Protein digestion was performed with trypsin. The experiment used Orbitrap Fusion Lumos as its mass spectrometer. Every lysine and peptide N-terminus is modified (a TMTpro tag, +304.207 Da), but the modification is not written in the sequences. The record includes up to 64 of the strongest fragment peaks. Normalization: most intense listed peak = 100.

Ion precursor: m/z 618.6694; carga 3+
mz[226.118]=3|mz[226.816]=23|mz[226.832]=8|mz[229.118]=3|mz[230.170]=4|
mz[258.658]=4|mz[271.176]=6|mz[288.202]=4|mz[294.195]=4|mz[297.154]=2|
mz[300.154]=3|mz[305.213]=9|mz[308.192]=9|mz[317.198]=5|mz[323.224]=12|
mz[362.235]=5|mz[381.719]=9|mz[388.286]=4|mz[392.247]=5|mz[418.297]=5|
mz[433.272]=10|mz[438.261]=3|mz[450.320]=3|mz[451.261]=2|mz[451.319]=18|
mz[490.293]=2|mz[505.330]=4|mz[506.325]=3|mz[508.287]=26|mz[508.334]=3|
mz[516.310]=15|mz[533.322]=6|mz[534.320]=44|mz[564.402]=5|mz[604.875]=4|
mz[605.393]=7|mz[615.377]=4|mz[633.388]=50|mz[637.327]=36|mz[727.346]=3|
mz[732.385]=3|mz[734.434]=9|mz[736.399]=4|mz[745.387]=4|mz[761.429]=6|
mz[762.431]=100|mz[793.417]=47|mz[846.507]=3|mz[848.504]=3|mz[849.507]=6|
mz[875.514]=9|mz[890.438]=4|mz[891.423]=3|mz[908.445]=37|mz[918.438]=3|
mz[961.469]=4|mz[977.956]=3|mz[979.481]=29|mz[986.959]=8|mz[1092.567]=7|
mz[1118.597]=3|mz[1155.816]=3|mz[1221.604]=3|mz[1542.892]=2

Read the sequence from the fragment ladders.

Precursor: m/z 618.6694; charge: 3+; neutral mass: 1852.986 Da.

Stepping through the y ions from the C-terminus, beginning from water plus a proton (19.018):
y2 288.202: +269.184 = a mass that would fit L/I + R
y3 451.261: +163.059 = Y
y4 508.287: +57.026 = G
y5 637.327: +129.040 = E
y6 736.399: +99.072 = V
y7 793.417: +57.018 = G
y8 908.445: +115.028 = D
y9 979.481: +71.036 = A
y10 1092.567: +113.086 = L/I
y11 1221.604: +129.037 = E
Delta (MH+ - last y): 632.39 = unidentified residues

b ions: N-terminus first, starting mass one proton (1.007):
b1 362.235: +361.228 = G with the terminal +304.21
b2 433.272: +71.037 = A
b3 534.320: +101.048 = T
b4 633.388: +99.068 = V
b5 762.431: +129.043 = E
b6 875.514: +113.083 = L/I
b 1118.597: +243.083 = a mass that would fit D + Q, or E + N, or G + W

These steps get as far as GATVELADGVEGY{269.184}, leaving the gaps open. Mass does not tell L from I, so L stands for either.

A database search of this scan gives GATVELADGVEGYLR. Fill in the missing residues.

Gap 269.184 -> LR (269.185)
The whole peptide comes to 1852.986 Da, against 1852.986 measured.

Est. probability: 0.99
Matched peaks: 229.118 is int(VE), 271.176 is y2-NH3, 288.202 is y2, 300.154 is int(LAD), 305.213 is whole tag, 362.235 is b1, 433.272 is b2, 451.261 is y3, 506.325 is a3, 508.287 is y4, 516.310 is b3-H2O, 534.320 is b3, 605.393 is a4, 615.377 is b4-H2O, 633.388 is b4, 637.327 is y5, 734.434 is a5, 736.399 is y6, 762.431 is b5, 793.417 is y7, 875.514 is b6, 890.438 is y8-H2O, 891.423 is y8-NH3, 908.445 is y8, 961.469 is y9-H2O, 979.481 is y9, 1092.567 is y10, 1118.597 is b9, 1221.604 is y11